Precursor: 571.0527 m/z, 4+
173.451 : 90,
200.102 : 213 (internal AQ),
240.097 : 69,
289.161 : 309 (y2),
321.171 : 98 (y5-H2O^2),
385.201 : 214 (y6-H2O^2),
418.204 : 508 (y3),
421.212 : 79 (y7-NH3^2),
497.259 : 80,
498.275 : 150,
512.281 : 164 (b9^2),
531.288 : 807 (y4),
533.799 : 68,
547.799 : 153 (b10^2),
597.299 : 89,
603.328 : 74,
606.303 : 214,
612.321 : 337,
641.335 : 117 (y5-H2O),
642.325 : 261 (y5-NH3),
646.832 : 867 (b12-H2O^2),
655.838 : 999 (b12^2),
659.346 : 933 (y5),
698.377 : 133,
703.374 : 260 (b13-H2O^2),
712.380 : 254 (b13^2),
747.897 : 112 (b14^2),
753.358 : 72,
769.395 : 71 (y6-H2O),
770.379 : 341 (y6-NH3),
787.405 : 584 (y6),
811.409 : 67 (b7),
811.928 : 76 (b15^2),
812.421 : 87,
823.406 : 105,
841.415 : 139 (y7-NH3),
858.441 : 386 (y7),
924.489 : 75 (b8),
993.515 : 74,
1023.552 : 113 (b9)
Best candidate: RPDKDAQLVAESIAQQLENR - 0.99
Precursor mass error: -0.2 ppm
Precursor neutral mass: 2280.182 Da

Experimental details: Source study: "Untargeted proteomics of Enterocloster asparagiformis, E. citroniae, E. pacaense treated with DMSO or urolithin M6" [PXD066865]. Sample details: material: cell lysate; treatment: vehicle (DMSO); time: 4 h. Enzyme: trypsin. Analysis was carried out on Orbitrap Fusion.